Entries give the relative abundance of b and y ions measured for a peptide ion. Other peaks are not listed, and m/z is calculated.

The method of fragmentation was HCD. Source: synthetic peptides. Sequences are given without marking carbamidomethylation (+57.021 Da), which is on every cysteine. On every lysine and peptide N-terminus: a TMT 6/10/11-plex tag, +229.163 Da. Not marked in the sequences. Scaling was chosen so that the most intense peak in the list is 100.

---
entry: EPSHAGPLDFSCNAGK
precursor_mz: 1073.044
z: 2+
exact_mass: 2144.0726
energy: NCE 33
mz: [359.213, 376.276, 433.297, 456.266, 504.334, 543.298, 618.377, 680.357, 751.394, 778.408, 801.898, 808.415, 865.440, 893.941, 1012.508, 1127.535, 1133.579, 1337.672, 1394.694, 1786.874]
rel_int: [69, 100, 33, 9, 22, 15, 11, 37, 24, 17, 10, 15, 21, 18, 57, 17, 24, 21, 43, 10]
annotation: ["b1", "y1", "y2", "b2", "y3", "b3", "y4", "b4", "b5", "y5", "y13(2+)", "b6", "y6", "y15(2+)", "y7", "y8", "b9", "y10", "y11", "y15"]

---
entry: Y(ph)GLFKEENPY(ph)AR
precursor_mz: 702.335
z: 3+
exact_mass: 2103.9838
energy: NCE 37
mz: [175.119, 246.156, 293.623, 473.200, 530.221, 574.320, 586.238, 638.841, 658.316, 700.281, 731.850, 760.384, 790.374, 808.910, 816.903, 829.324, 930.425, 958.367, 965.943]
rel_int: [99, 12, 4, 23, 14, 30, 66, 39, 16, 41, 14, 100, 15, 7, 14, 12, 11, 11, 33]
annotation: ["y1", "y2", "y4(2+)", "b1", "b2", "b5(2+)", "y4", "b6(2+)", "y8(2+)", "y5", "y9(2+)", "b8(2+)", "b4", "b9(2+)", "y11(2+)", "y6", "b10(2+)", "y7", "b11(2+)"]

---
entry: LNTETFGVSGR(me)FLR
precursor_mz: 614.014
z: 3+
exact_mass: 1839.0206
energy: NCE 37
mz: [175.119, 288.203, 331.708, 343.254, 375.224, 424.759, 435.271, 453.269, 457.297, 526.804, 558.345, 577.327, 641.849, 662.410, 687.387, 692.373, 703.385, 749.394, 776.920, 788.435, 833.462, 935.504, 992.525, 1091.593]
rel_int: [100, 6, 4, 30, 3, 4, 16, 3, 29, 6, 42, 21, 5, 2, 56, 7, 7, 22, 9, 46, 20, 8, 23, 3]
annotation: ["y1", "y2", "y5(2+)", "b1", "y6(2+)", "y7(2+)", "y3", "y8(2+)", "b2", "y9(2+)", "b3", "y10(2+)", "y11(2+)", "y5", "b4", "y12(2+)", "b11(2+)", "y13(2+)", "b12(2+)", "b5", "b13(2+)", "b6", "b7", "b8"]

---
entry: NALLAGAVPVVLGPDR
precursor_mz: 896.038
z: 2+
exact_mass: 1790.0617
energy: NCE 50
mz: [175.119, 344.213, 387.199, 415.250, 444.220, 528.334, 557.304, 641.418, 656.373, 712.456, 769.477, 840.514, 852.494, 939.582, 1150.658]
rel_int: [39, 100, 4, 79, 8, 52, 4, 26, 2, 13, 25, 11, 4, 2, 1]
annotation: ["y1", "b1", "y3", "b2", "y4", "b3", "y5", "b4", "y6", "b5", "b6", "b7", "y8", "b8", "y12"]

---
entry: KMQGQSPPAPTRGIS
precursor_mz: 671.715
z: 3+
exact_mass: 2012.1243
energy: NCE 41
mz: [106.050, 219.134, 267.156, 294.218, 315.682, 359.738, 399.727, 423.767, 432.257, 448.253, 452.278, 516.307, 533.304, 559.823, 587.428, 608.350, 630.357, 656.876, 692.395, 701.394, 718.469, 791.445, 798.447, 846.527, 895.500, 903.549, 982.532, 1031.607, 1110.590, 1118.639, 1167.612, 1295.670, 1426.711]
rel_int: [3, 2, 3, 30, 9, 26, 8, 52, 8, 18, 49, 100, 4, 92, 27, 10, 50, 4, 18, 19, 9, 5, 77, 11, 62, 11, 21, 16, 3, 10, 9, 5, 5]
annotation: ["y1", "y2", "y5(2+)", "b1(2+)", "y6(2+)", "b2(2+)", "y8(2+)", "b3(2+)", "y4", "y9(2+)", "b4(2+)", "b5(2+)", "y5", "b6(2+)", "b1", "b7(2+)", "y6", "b8(2+)", "b9(2+)", "y7", "b2", "b11(2+)", "y8", "b3", "y9", "b4", "y10", "b5", "y11", "b6", "y12", "y13", "y14"]

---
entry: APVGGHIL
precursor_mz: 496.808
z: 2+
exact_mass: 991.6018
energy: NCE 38
mz: [245.186, 301.207, 374.719, 382.245, 398.260, 431.261, 497.328, 554.350, 611.371, 692.409, 748.430]
rel_int: [5, 22, 59, 2, 2, 2, 7, 11, 100, 1, 9]
annotation: ["y2", "b1", "b6(2+)", "y3", "b2", "b7(2+)", "b3", "b4", "b5", "y7", "b6"]

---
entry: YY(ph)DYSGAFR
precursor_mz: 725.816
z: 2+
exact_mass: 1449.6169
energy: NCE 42
mz: [175.119, 322.187, 393.234, 450.246, 537.278, 636.263, 700.341, 751.290, 815.368, 914.353, 1001.385, 1058.398, 1129.444, 1276.512]
rel_int: [100, 20, 40, 24, 17, 15, 94, 91, 12, 14, 5, 26, 9, 7]
annotation: ["y1", "y2", "b1", "y4", "y5", "b2", "y6", "b3", "y7", "b4", "b5", "y8", "b7", "b8"]

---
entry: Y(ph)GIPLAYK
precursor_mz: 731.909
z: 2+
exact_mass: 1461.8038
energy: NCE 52
mz: [376.276, 473.200, 530.221, 539.339, 610.376, 643.305, 723.460, 740.358, 820.513, 853.442]
rel_int: [36, 90, 100, 19, 12, 25, 4, 2, 6, 3]
annotation: ["y1", "b1", "b2", "y2", "y3", "b3", "y4", "b4", "y5", "b5"]

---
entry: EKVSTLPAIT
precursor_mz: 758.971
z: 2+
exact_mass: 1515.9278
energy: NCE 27
mz: [233.150, 401.239, 502.313, 514.324, 558.855, 607.381, 642.900, 699.442, 716.471, 815.539, 902.571, 1003.619, 1116.703, 1284.793]
rel_int: [5, 26, 9, 2, 60, 10, 100, 91, 2, 3, 2, 9, 43, 5]
annotation: ["y2", "y4", "b5(2+)", "y5", "b6(2+)", "b7(2+)", "b8(2+)", "b9(2+)", "b2", "b3", "b4", "b5", "b6", "b8"]